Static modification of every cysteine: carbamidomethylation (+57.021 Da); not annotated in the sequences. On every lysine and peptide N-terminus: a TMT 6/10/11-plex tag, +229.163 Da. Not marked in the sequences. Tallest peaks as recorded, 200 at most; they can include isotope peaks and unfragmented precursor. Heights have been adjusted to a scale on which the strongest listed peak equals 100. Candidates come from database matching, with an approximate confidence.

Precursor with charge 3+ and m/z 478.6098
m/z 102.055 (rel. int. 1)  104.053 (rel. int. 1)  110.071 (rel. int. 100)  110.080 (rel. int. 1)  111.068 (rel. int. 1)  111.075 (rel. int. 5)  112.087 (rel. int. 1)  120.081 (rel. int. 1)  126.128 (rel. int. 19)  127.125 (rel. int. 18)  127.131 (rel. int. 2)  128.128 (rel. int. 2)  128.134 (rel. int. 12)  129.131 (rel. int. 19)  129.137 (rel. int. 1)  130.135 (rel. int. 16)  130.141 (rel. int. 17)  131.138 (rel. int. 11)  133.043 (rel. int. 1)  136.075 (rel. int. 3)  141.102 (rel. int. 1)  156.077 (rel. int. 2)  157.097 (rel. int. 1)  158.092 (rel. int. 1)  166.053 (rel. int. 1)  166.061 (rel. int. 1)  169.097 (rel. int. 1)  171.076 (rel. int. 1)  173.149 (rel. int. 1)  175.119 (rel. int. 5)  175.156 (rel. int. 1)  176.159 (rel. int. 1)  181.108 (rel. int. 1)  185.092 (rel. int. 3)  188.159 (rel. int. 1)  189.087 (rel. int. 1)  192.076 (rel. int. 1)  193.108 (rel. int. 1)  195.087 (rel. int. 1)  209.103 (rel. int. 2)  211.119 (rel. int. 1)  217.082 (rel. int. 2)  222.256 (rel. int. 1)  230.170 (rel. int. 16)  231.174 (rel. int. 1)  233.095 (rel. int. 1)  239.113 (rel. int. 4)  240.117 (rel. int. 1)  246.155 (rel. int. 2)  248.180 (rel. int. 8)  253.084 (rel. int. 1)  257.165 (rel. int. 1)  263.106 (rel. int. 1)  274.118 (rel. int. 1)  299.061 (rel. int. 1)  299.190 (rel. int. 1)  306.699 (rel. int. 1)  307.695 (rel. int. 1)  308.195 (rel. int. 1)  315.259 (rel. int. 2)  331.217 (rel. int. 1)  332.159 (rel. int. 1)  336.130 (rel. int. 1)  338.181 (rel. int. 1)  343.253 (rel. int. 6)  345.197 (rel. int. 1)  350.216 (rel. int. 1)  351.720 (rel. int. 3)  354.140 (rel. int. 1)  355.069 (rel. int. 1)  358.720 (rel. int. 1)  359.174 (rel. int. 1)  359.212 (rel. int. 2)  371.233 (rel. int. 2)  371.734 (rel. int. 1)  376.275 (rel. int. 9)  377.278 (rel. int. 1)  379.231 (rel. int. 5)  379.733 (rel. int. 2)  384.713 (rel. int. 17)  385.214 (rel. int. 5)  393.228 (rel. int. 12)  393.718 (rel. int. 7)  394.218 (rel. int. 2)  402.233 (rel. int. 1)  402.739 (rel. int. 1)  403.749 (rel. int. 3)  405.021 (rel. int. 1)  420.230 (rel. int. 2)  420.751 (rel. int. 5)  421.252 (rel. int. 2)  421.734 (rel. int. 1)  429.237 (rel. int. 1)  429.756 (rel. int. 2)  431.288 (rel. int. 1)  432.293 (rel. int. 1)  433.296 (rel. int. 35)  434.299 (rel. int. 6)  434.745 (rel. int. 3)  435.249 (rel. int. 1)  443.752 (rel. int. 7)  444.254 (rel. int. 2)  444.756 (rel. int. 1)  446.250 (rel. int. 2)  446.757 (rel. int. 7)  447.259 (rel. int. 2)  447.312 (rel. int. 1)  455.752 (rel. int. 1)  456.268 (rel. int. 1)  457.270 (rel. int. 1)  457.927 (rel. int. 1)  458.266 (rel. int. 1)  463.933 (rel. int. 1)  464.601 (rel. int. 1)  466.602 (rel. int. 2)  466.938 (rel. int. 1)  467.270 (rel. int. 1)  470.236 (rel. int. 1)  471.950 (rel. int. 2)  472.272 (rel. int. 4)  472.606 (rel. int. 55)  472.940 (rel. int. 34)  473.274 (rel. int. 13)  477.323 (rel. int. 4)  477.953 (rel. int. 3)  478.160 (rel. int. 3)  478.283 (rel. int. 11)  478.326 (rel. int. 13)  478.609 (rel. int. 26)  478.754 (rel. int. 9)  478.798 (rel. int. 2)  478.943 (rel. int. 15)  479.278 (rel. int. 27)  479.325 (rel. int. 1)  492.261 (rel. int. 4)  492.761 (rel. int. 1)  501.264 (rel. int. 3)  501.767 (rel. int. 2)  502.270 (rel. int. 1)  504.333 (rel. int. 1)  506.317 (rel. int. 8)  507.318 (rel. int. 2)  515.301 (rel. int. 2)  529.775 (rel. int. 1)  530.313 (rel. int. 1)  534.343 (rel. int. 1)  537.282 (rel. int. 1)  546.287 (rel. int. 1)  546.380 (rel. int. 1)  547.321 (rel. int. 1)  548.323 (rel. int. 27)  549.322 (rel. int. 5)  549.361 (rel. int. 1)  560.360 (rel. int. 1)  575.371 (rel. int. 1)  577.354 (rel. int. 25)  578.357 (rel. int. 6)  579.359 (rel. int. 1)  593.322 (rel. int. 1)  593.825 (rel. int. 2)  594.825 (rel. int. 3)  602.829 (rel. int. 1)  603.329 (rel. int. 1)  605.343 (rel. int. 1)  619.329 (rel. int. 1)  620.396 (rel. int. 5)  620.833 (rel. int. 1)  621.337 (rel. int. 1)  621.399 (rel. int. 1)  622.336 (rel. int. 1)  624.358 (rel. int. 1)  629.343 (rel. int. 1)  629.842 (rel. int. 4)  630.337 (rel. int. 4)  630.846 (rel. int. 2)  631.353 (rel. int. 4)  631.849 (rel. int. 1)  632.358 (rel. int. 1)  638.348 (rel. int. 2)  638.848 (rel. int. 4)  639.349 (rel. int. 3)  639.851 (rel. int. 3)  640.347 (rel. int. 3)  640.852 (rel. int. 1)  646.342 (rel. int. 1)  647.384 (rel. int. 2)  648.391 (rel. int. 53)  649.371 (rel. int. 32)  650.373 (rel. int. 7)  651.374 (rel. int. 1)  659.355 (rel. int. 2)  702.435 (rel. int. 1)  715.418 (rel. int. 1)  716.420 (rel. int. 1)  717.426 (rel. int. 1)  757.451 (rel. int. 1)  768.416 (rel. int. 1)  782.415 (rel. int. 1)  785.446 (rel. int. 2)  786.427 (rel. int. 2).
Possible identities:
- LYAAHTDGK | 99%
Modified residues: only the fixed ones
Calculated monoisotopic mass: 1432.8080 Da
Backbone bonds with an ion: 8 of 8
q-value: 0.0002
Order taken from the database: none
Explained peaks: 110.07 = imm(H), 111.08 = imm(H) isotope, 126.13 = reporter ion, 127.13 = reporter ion, 127.13 = reporter ion, 128.13 = reporter ion, 128.13 = reporter ion, 129.13 = reporter ion, 129.14 = reporter ion, 130.14 = reporter ion, 130.14 = reporter ion, 131.14 = reporter ion, 136.08 = imm(Y), 181.11 = internal AH-CO, 189.09 = internal TD-CO, 209.10 = internal AH, 211.12 = internal HT-CO, 217.08 = internal TD, 230.17 = intact tag, 231.17 = intact tag isotope, 239.11 = internal HT, 240.12 = internal HT isotope, 315.26 = a1, 336.13 = internal HTD-H2O, 343.25 = b1, 354.14 = internal HTD, 376.28 = y1, 377.28 = y1 isotope, 384.71 = y5-H2O^2+, 385.21 = y5-H2O^2+ isotope, 393.23 = b5^2+, 393.72 = y5^2+, 394.22 = y5^2+ isotope, 420.23 = y6-H2O^2+, 429.24 = y6^2+, 433.30 = y2, 434.30 = y2 isotope, 434.75 = b6-H2O^2+, 435.25 = b6-H2O^2+ isotope, 443.75 = b6^2+, 444.25 = b6^2+ isotope, 444.76 = b6^2+ 2nd isotope, 455.75 = y7-H2O^2+, 472.61 = parent-H2O^3+, 472.94 = parent-H2O^3+ isotope, 473.27 = parent-H2O^3+ 2nd isotope, 478.61 = parent^3+, 478.94 = parent^3+ isotope, 492.26 = b7-H2O^2+, 492.76 = b7-H2O^2+ isotope, 501.26 = b7^2+, 501.77 = b7^2+ isotope, 502.27 = b7^2+ 2nd isotope, 506.32 = b2, 507.32 = b2 isotope, 529.78 = b8^2+, 530.31 = y3-H2O, 537.28 = y8-H2O^2+, 546.29 = y8^2+, 548.32 = y3, 549.32 = y3 isotope, 549.36 = a3, 577.35 = b3, 578.36 = b3 isotope, 579.36 = b3 2nd isotope, 620.40 = a4, 621.40 = a4 isotope, 648.39 = b4, 649.37 = y4, 650.37 = y4 isotope, 651.37 = y4 2nd isotope, 757.45 = a5, 768.42 = y5-H2O, 785.45 = b5, 786.43 = y5

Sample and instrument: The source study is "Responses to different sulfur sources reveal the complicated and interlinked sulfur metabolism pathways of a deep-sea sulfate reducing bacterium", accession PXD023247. Source species: Oceanidesulfovibrio marinus. Sample conditions: run type: fraction series; strain: CS1; material: cells. The peptides result from digestion with trypsin. Instrument: Q Exactive Plus (fragmentation by HCD).